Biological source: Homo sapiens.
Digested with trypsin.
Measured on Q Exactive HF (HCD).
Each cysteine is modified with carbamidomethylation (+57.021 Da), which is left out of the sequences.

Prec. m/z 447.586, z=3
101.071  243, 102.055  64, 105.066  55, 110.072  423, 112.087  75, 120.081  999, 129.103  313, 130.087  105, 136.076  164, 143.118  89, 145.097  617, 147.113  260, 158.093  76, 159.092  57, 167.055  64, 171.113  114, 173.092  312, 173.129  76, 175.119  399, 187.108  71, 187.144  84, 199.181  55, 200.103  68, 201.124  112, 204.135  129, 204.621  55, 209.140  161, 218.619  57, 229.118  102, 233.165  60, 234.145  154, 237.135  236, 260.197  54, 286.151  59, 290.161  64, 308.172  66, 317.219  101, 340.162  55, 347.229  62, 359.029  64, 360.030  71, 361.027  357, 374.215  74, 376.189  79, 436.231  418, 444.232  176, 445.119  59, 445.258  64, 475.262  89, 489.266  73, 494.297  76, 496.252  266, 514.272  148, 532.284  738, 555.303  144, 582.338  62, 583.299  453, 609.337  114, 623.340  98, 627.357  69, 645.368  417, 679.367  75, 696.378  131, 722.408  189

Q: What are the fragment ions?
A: 175.119 -> y1; 374.215 -> y3; 475.262 -> y4; 532.284 -> y5; 645.368 -> y6; 237.135 -> b2; 308.172 -> b3; 436.231 -> b4; 218.619 -> b4++; 583.299 -> b5; 696.378 -> b6; 158.093 -> y1-NH3; 286.151 -> y2-NH3; 514.272 -> y5-H2O; 627.357 -> y6-H2O; 290.161 -> b3-H2O; 209.140 -> a2; 555.303 -> a5; 143.118 -> int(VA-CO); 171.113 -> int(VA); 200.103 -> int(AQ); 101.071 -> imm(Q); 110.072 -> imm(H); 112.087 -> imm(R-NH3); 120.081 -> imm(F)

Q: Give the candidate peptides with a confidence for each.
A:
- HVAQFLIGTAQR 0.99
Further peaks fit a co-eluting peptide: TAVEFLSK (2+), giving 147.113 -> y1; 173.092 -> b2; 234.145 -> y2; 347.229 -> y3; 494.297 -> y4; 623.340 -> y5; 722.408 -> y6